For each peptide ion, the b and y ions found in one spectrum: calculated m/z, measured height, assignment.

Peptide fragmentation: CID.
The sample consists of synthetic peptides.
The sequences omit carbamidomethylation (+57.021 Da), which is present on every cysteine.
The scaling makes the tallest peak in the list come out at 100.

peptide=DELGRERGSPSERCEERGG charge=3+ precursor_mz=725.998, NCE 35
[289.162,27] "y3"
[418.204,80] "y4"
[432.193,40] "y7++"
[457.228,7] "b8++"
[500.744,7] "b9++"
[547.247,13] "y5"
[571.283,40] "b5"
[588.757,13] "y10++"
[592.786,13] "b11++"
[632.273,20] "y11++"
[657.308,100] "b12++"
[660.784,67] "y12++"
[700.326,100] "b6"
[707.278,53] "y6"
[735.358,20] "b13++"
[738.834,27] "y13++"
[803.355,27] "y14++"
[856.427,13] "b7"
[863.379,20] "y7"
[879.895,73] "b15++"
[881.406,13] "y15++"
[913.449,7] "b8"
[944.416,27] "b16++"
[1030.980,7] "y18++"

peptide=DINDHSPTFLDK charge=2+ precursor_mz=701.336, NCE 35
[229.118,5] "b2"
[262.140,20] "y2"
[343.161,4] "b3"
[360.700,2] "y6++"
[375.224,17] "y3"
[440.693,1] "b8++"
[458.188,11] "b4"
[472.745,24] "y8++"
[514.228,2] "b9++"
[522.292,19] "y4"
[530.259,9] "y9++"
[570.770,6] "b10++"
[587.280,95] "y10++"
[595.247,34] "b5"
[623.340,6] "y5"
[628.283,2] "b11++"
[643.822,100] "y11++"
[682.279,50] "b6"
[720.393,87] "y6"
[779.332,2] "b7"
[807.425,98] "y7"
[880.380,11] "b8"
[944.484,55] "y8"
[1027.448,29] "b9"
[1059.510,23] "y9"
[1140.532,41] "b10"
[1173.553,18] "y10"
[1255.559,44] "b11"

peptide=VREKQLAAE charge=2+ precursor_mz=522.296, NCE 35
[148.060,1] "y1"
[219.098,21] "y2"
[256.177,10] "b2"
[257.161,2] "b4++"
[290.135,4] "y3"
[321.190,4] "b5++"
[377.732,11] "b6++"
[385.219,9] "b3"
[403.219,7] "y4"
[413.251,60] "b7++"
[448.769,72] "b8++"
[472.762,8] "y8++"
[513.314,100] "b4"
[531.277,2] "y5"
[641.373,24] "b5"
[659.372,8] "y6"
[754.457,39] "b6"
[788.415,6] "y7"
[825.494,41] "b7"
[896.531,6] "b8"

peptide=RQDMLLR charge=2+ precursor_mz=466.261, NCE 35
[175.119,29] "y1"
[285.167,6] "b2"
[288.203,3] "y2"
[379.205,2] "b6++"
[400.194,80] "b3"
[401.287,17] "y3"
[531.234,8] "b4"
[532.328,100] "y4"
[644.318,29] "b5"
[647.354,15] "y5"
[757.403,57] "b6"
[775.413,22] "y6"

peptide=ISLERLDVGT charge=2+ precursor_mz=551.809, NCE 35
[201.123,1] "b2"
[443.250,10] "b4"
[451.751,2] "y8++"
[463.769,2] "b8++"
[492.280,100] "b9++"
[599.351,1] "b5"
[712.435,1] "b6"
[789.410,1] "y7"
[827.462,4] "b7"
[902.494,3] "y8"
[926.531,8] "b8"
[983.552,3] "b9"

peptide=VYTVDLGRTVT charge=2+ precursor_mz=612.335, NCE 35
[219.134,3] "y2"
[263.139,5] "b2"
[320.182,1] "y3"
[364.187,5] "b3"
[452.748,4] "b8++"
[463.255,4] "b4"
[476.283,5] "y4"
[481.269,9] "y9++"
[503.272,36] "b9++"
[533.304,20] "y5"
[552.806,100] "b10++"
[562.801,4] "y10++"
[578.282,4] "b5"
[646.388,7] "y6"
[691.366,7] "b6"
[748.388,3] "b7"
[761.415,14] "y7"
[860.484,5] "y8"
[904.489,9] "b8"
[961.531,12] "y9"
[1005.536,16] "b9"
[1104.605,8] "b10"